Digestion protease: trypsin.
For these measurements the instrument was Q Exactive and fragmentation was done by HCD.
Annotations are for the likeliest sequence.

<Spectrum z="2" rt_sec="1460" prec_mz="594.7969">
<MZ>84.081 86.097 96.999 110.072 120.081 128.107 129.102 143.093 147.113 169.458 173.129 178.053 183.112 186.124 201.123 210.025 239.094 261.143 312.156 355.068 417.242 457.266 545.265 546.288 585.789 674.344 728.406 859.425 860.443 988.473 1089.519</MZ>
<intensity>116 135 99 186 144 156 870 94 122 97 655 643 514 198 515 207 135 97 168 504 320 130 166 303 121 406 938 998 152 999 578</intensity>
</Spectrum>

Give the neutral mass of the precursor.
1187.579 Da, where the mass equals 2 times (m/z − 1.00728).

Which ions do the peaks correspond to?
261.143 is y2+; 417.242 is y3+; 546.288 is y4+; 674.344 is y5+; 859.425 is y7+; 988.473 is y8+; 1089.519 is y9+; 545.265 is y9++; 201.123 is b2+; 183.112 is b2-H2O+; 312.156 is b3-H2O+; 173.129 is a2+; 585.789 is parent-H2O++; 86.097 is immonium L/I

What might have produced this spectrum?
VTEGQQERLE
Probability: 99%

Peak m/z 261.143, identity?
m/z 261.143 is identified as y2+, representing the last 2 residues (LE), charge 1+.

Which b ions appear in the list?
b2.

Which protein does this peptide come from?
Transcription intermediary factor 1-beta (TRIM28, Q13263), residues 320 to 329.